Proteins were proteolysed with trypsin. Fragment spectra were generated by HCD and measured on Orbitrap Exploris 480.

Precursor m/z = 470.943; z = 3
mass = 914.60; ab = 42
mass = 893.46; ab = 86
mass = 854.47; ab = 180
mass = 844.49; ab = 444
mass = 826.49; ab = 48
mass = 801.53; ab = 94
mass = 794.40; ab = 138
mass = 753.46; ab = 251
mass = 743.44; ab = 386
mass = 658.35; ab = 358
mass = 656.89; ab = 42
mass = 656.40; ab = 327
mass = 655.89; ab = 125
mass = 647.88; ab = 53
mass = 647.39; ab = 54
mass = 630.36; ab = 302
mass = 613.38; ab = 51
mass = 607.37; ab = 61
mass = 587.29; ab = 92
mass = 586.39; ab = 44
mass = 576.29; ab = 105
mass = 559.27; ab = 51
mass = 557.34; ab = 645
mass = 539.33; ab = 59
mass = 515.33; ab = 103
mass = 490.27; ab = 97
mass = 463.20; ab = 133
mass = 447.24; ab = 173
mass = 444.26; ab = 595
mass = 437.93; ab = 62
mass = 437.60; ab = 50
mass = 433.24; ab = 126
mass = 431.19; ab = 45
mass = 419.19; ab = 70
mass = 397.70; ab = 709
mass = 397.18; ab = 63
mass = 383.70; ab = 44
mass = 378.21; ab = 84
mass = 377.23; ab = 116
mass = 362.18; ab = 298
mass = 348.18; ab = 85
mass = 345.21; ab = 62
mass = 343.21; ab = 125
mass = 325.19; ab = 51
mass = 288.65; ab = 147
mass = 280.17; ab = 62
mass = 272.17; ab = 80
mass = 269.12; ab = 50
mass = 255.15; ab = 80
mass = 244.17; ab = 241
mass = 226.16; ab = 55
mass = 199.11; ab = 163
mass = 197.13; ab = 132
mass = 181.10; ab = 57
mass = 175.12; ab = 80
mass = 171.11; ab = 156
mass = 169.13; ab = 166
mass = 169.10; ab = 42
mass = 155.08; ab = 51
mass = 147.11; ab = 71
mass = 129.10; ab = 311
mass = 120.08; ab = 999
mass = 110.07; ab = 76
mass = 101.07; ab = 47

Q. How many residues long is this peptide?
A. 13 residues.

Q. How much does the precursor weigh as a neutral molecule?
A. It is 1409.807 Da, since (m/z − 1.00728) × 3 gives that value.

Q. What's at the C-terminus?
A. Arginine (R).

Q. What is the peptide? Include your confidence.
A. VKDFPAPVLTAPR (confidence 99%)

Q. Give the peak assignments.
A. 120.08 F immonium, 169.10 PA internal, 169.13 PV-CO internal, 175.12 y1, 197.13 PV internal, 255.15 y2-NH3, 272.17 y2, 325.19 b3-H2O, 343.21 y3, 377.23 y7++, 378.21 b7++, 431.19 DFPA internal, 444.26 y4, 490.27 b4, 539.33 y5-H2O, 557.34 y5, 630.36 a6, 656.40 y6, 658.35 b6, 753.46 y7, 854.47 b8
Probably co-isolated: HTSHLFAVFPGNQISKLKTPK [z=5] - 147.11 y1, 244.17 y2, 345.21 y3, 463.20 b4, 576.29 b5, 586.39 y5, 794.40 b7, 893.46 b8